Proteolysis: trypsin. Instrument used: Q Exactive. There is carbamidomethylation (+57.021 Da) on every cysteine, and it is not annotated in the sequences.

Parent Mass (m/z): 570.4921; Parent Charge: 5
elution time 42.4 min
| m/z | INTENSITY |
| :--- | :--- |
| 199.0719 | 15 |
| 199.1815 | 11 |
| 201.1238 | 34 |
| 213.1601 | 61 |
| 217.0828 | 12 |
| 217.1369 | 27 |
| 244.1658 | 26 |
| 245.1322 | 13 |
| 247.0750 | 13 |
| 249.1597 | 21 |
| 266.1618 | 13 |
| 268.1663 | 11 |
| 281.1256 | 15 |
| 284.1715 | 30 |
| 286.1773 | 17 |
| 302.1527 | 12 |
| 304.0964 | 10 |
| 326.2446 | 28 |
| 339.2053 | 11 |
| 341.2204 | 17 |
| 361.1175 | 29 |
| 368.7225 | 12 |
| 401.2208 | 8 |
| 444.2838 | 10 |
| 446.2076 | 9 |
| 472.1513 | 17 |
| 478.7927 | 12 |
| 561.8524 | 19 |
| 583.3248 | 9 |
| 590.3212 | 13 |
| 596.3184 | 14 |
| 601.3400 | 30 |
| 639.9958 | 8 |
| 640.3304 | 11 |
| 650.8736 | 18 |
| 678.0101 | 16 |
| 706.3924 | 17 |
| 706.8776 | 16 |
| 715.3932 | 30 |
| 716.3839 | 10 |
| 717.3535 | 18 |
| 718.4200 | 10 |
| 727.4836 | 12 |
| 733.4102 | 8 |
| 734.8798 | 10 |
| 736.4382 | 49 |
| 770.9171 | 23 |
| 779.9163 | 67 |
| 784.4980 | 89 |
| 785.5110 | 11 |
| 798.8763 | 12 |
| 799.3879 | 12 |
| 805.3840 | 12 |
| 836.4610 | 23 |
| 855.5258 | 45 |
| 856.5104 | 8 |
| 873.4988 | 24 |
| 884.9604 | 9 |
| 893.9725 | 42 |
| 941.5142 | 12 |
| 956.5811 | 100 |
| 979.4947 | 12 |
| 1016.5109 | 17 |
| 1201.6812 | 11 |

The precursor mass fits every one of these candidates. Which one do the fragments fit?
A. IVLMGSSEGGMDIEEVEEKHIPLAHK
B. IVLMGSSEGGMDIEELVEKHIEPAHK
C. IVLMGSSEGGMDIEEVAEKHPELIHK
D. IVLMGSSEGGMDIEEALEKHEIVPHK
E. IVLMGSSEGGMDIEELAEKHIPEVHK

Answer: C
Ion types: b and y; matched: 15 for A, 13 for B, 17 for C, 13 for D and 13 for E.

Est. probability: 99%
Annotated peaks: y13(2+) 779.92; b2 213.16; y6 736.44; y15(2+) 893.97; b6 601.34; y2 284.17; y12(2+) 715.39; GGMD internal 361.12; b3 326.24; LM-CO internal 217.14; y7 873.50; y13-H2O(2+) 770.92; y14(2+) 836.46; y11(2+) 650.87; y12-H2O(2+) 706.39; y18(2+) 1016.51; y18(3+) 678.01; y12-NH3(2+) 706.88; SE-H2O internal 199.07; y15(3+) 596.32; LM internal 245.13; MD internal 247.08; y2-H2O 266.16; y17-NH3(2+) 979.49; y6(2+) 368.72; SE internal 217.08; LMG internal 302.15; y10 1201.68; y16(3+) iso1 640.33; y6-H2O 718.42; GMD internal 304.10; b6-H2O 583.32; y15-H2O(2+) 884.96; VLMG internal 401.22; y16(3+) 640.00
Probably mixed in: AITAGGLLSLPK (2+), giving y2 244.17; b3 286.18; y4 444.28; y8 784.50; y9 855.53; y10 956.58